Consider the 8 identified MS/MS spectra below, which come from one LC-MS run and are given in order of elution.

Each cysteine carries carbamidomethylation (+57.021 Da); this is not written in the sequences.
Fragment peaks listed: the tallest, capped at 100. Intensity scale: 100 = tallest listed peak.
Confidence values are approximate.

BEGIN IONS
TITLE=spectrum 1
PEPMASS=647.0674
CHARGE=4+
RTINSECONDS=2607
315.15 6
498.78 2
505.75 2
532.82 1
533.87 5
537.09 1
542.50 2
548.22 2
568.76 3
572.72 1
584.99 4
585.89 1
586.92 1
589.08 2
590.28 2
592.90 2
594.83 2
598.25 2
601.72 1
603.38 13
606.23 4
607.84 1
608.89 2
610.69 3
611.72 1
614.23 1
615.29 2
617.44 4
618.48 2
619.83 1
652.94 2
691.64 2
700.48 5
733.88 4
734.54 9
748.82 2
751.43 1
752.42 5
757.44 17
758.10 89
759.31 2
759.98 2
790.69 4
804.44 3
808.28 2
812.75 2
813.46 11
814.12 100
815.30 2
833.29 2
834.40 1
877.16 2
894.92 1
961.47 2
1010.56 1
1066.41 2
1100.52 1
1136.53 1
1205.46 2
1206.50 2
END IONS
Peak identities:
| m/z | ion |
|---|---|
| 315.15 | y(3) |
| 603.38 | b(11)^2 |
| 700.48 | b(13)^2 |
| 748.82 | b(14)^2 |
| 757.44 | y(22)^3 |
| 758.10 | b(22)^3 |
| 790.69 | y(16)^2 |
| 814.12 | b(24)^3 |
| 833.29 | y(9) |
| 834.40 | y(9) 13C |
Candidate sequences: {"DAEKHAPEQQAPPPQQPAHAAAPAQ": 0.90}
Elemental formula: C111H169N35O37
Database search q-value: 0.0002
Measured neutral mass: 2584.240 Da

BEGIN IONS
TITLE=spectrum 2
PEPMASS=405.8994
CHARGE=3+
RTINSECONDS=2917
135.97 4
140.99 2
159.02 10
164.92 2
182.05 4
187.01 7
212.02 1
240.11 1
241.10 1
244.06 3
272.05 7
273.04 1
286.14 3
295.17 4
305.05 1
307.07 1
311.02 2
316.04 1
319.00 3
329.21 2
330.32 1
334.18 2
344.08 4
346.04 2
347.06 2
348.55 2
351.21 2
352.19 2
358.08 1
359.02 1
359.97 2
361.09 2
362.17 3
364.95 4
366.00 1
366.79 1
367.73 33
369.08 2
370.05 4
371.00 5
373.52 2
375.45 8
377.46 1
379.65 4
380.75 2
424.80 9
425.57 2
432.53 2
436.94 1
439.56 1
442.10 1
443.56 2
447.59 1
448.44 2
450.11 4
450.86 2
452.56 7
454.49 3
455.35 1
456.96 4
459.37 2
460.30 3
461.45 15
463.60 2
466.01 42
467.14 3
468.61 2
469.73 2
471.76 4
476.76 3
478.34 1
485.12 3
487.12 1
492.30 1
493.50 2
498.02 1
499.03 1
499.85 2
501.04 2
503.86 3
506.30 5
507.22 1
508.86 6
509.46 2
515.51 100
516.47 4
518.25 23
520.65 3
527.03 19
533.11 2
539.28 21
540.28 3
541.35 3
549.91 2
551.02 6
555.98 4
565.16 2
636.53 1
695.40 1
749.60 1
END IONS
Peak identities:
| m/z | ion |
|---|---|
| 135.97 | imm(Y) |
| 159.02 | a(2) |
| 182.05 | y(1) |
| 187.01 | b(2) |
| 286.14 | b(3) |
| 295.17 | y(2) |
| 367.73 | y(9)^3 |
| 461.45 | b(8)^2 |
| 466.01 | y(7)^2 |
| 515.51 | y(8)^2 |
| 518.25 | b(9)^2 |
| 533.11 | y(4) |
Candidate sequences: {"DAVLRKTHLY": 0.99}
Elemental formula: C55H90N16O15
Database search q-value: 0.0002
Measured neutral mass: 1214.676 Da

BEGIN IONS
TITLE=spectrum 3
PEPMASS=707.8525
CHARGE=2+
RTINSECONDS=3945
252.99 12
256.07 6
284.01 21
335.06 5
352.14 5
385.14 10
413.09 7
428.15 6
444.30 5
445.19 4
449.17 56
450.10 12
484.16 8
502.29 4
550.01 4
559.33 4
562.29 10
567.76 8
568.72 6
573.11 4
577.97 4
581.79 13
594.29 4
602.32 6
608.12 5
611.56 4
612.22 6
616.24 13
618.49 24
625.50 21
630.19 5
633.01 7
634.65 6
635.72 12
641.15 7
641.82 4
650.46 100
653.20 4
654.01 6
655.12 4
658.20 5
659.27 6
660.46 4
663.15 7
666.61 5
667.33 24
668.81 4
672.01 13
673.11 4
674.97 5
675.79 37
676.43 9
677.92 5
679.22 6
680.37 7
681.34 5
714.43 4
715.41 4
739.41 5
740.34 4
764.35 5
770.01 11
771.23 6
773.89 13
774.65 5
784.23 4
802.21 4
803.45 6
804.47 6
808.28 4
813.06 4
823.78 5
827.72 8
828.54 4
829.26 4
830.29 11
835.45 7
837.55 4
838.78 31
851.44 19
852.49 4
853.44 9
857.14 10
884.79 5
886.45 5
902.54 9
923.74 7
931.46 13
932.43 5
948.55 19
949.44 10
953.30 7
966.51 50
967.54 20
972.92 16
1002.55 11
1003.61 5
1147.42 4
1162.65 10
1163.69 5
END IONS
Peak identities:
| m/z | ion |
|---|---|
| 252.99 | b(2) |
| 352.14 | y(2) |
| 385.14 | a(3) |
| 413.09 | b(3) |
| 449.17 | y(3) |
| 450.10 | y(3) 13C |
| 484.16 | b(4) |
| 562.29 | y(4) |
| 581.79 | y(9)^2 |
| 594.29 | b(5)-H2O |
| 612.22 | b(5) |
| 625.50 | b(10)^2 |
| 650.46 | y(10)^2 |
| 740.34 | b(6) |
| 803.45 | y(6) |
| 835.45 | b(7)-H2O |
| 853.44 | b(7) |
| 931.46 | y(7) |
| 932.43 | y(7) 13C |
| 948.55 | b(8)-H2O |
| 966.51 | b(8) |
| 967.54 | b(8) 13C |
| 1002.55 | y(8) |
| 1003.61 | y(8) 13C |
| 1162.65 | y(9) |
| 1163.69 | y(9) 13C |
Candidate sequences: {"DHCAKKLLPWM[Oxidation]": 0.99}
Elemental formula: C63H99N17O16S2
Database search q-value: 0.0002
Measured neutral mass: 1413.690 Da

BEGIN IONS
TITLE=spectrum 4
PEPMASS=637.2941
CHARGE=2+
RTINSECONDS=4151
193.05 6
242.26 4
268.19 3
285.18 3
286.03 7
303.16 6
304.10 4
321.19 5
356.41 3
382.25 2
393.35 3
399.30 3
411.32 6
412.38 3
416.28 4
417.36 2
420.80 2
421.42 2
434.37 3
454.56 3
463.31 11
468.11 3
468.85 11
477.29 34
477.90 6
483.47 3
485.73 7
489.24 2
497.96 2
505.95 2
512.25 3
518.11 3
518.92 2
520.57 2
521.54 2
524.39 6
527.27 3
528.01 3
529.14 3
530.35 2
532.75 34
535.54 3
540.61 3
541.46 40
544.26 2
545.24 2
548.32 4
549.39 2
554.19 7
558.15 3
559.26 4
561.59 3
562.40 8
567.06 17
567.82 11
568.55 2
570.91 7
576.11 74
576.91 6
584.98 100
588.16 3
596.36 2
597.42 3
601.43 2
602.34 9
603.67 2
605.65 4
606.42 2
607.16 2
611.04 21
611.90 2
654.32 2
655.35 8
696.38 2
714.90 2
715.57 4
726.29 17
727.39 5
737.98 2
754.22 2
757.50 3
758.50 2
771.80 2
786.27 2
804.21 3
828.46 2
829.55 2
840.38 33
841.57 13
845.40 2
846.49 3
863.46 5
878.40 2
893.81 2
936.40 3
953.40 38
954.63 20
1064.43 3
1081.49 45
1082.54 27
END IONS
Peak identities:
| m/z | ion |
|---|---|
| 193.05 | y(2) |
| 303.16 | y(3)-H2O |
| 321.19 | y(3) |
| 477.29 | b(9)^2 |
| 541.46 | b(10)^2 |
| 548.32 | y(5) |
| 584.98 | b(11)^2 |
| 602.34 | y(6)-NH3 |
| 655.35 | b(6) |
| 726.29 | b(7) |
| 727.39 | b(7) 13C |
| 840.38 | b(8) |
| 841.57 | b(8) 13C |
| 845.40 | y(8)-H2O |
| 863.46 | y(8) |
| 936.40 | b(9)-NH3 |
| 953.40 | b(9) |
| 1064.43 | b(10)-NH3 |
| 1081.49 | b(10) |
| 1082.54 | b(10) 13C |
Candidate sequences: {"DASHPFANLQSS": 0.99}
Elemental formula: C54H80N16O20
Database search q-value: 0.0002
Measured neutral mass: 1272.574 Da

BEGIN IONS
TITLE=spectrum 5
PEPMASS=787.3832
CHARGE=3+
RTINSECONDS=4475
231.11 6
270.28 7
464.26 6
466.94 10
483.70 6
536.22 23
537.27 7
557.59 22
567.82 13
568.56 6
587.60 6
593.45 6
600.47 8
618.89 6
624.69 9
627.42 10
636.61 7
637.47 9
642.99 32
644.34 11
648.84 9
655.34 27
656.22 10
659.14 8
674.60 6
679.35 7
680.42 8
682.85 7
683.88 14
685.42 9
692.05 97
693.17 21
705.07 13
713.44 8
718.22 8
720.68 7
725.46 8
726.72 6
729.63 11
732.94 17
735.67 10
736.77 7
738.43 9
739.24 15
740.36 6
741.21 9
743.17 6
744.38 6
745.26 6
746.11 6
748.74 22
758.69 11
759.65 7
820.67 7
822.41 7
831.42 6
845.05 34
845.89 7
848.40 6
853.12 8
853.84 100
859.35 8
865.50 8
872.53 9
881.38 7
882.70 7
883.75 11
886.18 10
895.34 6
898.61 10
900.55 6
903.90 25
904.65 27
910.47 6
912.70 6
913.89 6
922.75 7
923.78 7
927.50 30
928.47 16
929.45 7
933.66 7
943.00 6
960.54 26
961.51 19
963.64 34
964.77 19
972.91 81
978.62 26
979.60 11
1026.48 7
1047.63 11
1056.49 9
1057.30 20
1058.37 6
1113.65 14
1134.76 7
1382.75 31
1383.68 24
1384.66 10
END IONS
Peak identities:
| m/z | ion |
|---|---|
| 464.26 | y(7)^2 |
| 536.22 | b(4)-H2O |
| 557.59 | y(9)^2 |
| 624.69 | b(11)^2 |
| 642.99 | y(17)-H2O^3 or y(11)^2 |
| 648.84 | y(17)^3 |
| 655.34 | b(5) |
| 656.22 | b(5) 13C |
| 692.05 | y(12)^2 |
| 705.07 | b(18)^3 |
| 748.74 | y(13)^2 |
| 853.84 | y(15)^2 |
| 865.50 | b(7) |
| 910.47 | y(7)-NH3 |
| 912.70 | b(16)^2 |
| 927.50 | y(7) |
| 928.47 | y(7) 13C |
| 960.54 | b(8)-H2O |
| 963.64 | y(17)-H2O^2 |
| 972.91 | y(17)^2 |
| 978.62 | b(8) |
| 979.60 | b(8) 13C |
| 1026.48 | y(8) |
| 1047.63 | a(9) or b(18)-H2O^2 |
| 1056.49 | b(18)^2 |
| 1113.65 | y(9) |
| 1382.75 | y(12) |
| 1383.68 | y(12) 13C |
Candidate sequences: {"[Acetyl]-MDKHTPLLPGDSVFSRCKTE": 0.98}
Elemental formula: C101H162N28O33S2
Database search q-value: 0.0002
Measured neutral mass: 2359.128 Da

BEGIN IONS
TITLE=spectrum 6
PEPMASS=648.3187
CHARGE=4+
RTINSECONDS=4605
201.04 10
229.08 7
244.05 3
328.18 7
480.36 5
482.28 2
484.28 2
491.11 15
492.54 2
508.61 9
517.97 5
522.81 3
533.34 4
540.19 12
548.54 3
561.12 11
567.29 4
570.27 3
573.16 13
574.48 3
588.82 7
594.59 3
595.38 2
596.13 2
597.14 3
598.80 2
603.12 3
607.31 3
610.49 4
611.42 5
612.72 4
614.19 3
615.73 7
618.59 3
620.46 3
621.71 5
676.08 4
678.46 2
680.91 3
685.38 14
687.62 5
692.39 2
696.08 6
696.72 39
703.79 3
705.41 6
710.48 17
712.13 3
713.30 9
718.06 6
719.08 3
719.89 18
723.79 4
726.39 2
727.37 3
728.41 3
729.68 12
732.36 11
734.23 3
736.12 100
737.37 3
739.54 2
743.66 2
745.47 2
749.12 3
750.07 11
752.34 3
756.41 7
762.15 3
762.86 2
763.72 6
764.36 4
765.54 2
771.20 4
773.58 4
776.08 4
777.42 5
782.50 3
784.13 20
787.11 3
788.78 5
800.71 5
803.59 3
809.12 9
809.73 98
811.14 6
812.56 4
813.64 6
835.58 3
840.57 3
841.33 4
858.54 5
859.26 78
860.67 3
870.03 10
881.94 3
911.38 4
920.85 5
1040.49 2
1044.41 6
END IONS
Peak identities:
| m/z | ion |
|---|---|
| 482.28 | b(4) |
| 567.29 | y(4) |
| 696.72 | y(5) |
| 710.48 | b(12)-H2O^2 or y(11)-H2O^2 |
| 809.12 | b(20)^3 |
| 911.38 | y(7) |
| 1040.49 | y(8) |
Candidate sequences: {"DRPIQVGSHYHFIETNEKLCF": 0.90}
Elemental formula: C116H172N32O34S
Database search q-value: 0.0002
Measured neutral mass: 2589.246 Da

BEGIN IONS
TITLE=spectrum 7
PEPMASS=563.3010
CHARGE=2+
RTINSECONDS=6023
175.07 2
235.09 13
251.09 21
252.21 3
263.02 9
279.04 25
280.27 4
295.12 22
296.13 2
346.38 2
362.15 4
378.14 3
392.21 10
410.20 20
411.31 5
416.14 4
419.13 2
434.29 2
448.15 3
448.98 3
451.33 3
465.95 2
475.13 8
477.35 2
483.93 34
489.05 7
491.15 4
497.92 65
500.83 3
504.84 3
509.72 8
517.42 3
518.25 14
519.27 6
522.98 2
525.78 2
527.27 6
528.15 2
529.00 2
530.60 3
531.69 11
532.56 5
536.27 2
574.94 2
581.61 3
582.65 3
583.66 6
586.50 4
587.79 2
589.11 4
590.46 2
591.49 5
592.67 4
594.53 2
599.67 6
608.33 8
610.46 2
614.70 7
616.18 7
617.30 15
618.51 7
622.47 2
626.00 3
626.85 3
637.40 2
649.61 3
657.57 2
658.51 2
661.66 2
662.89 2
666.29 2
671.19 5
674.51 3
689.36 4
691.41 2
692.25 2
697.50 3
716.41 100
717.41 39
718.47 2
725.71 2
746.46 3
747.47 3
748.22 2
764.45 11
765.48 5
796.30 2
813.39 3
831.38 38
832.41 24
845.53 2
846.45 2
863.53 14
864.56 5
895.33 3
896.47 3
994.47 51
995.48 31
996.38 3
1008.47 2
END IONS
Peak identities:
| m/z | ion |
|---|---|
| 235.09 | a(2) |
| 263.02 | b(2) |
| 295.12 | y(2) |
| 362.15 | b(3) |
| 392.21 | y(3)-H2O |
| 410.20 | y(3) |
| 411.31 | y(3) 13C |
| 497.92 | b(8)^2 |
| 518.25 | b(4) |
| 519.27 | b(4) 13C |
| 608.33 | y(5) |
| 617.30 | b(5) |
| 716.41 | b(6) |
| 717.41 | b(6) 13C |
| 746.46 | y(6)-H2O |
| 764.45 | y(6) |
| 765.48 | y(6) 13C |
| 813.39 | b(7)-H2O |
| 831.38 | b(7) |
| 832.41 | b(7) 13C |
| 845.53 | y(7)-H2O |
| 863.53 | y(7) |
| 864.56 | y(7) 13C |
| 994.47 | b(8) |
| 995.48 | b(8) 13C |
Candidate sequences: {"DFVRVVDYI": 0.99}
Elemental formula: C53H80N12O15
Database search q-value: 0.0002
Measured neutral mass: 1124.587 Da

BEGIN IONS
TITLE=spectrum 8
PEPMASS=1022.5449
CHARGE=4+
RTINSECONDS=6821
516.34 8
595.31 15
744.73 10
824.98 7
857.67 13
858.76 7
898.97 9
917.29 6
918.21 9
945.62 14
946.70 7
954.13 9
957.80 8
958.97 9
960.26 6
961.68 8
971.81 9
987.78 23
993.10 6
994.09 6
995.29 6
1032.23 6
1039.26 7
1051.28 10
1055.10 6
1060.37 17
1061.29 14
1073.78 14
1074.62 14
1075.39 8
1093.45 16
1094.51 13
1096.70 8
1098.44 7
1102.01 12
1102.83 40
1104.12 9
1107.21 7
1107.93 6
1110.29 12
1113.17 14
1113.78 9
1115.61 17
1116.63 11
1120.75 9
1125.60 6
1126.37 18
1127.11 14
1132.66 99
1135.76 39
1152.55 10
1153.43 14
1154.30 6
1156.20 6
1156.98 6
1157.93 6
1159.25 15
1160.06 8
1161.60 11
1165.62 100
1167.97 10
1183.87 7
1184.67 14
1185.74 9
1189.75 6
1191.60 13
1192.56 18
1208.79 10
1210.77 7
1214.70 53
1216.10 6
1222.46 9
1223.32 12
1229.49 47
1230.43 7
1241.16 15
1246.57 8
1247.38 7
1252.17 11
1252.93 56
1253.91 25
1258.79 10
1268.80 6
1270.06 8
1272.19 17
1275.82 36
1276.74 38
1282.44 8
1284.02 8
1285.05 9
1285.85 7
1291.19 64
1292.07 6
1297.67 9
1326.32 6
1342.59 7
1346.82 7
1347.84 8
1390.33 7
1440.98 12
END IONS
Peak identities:
| m/z | ion |
|---|---|
| 516.34 | y(6) |
| 595.31 | b(5) |
| 857.67 | y(9) |
| 858.76 | y(9) 13C |
| 987.78 | y(20)^2 |
| 1073.78 | y(11) |
| 1115.61 | b(31)^3 |
| 1191.60 | b(33)^3 |
| 1229.49 | y(24)^2 |
| 1252.93 | b(35)^3 |
| 1258.79 | y(13)-NH3 |
| 1275.82 | y(13) |
| 1346.82 | y(14) |
Candidate sequences: {"DFANFVGPVIHQASFNKLKKVLESAASDSEIEVLAGGKA": 0.90}
Elemental formula: C184H292N48O57
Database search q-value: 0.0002
Measured neutral mass: 4086.150 Da

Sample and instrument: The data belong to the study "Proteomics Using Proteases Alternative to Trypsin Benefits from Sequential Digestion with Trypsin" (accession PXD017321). The sample analysed here came from Schizosaccharomyces pombe OY26. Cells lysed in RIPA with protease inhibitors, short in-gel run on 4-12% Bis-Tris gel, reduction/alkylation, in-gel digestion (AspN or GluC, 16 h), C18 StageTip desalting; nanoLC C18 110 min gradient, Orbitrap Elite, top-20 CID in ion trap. Recorded for this sample: strain: oy26; material: whole cell lysate; extract: in-gel digest with AspN. The digest was prepared with Asp-N. Acquisition: CID on LTQ Orbitrap Elite. Fragment masses are of low resolution, good to about 0.5 m/z.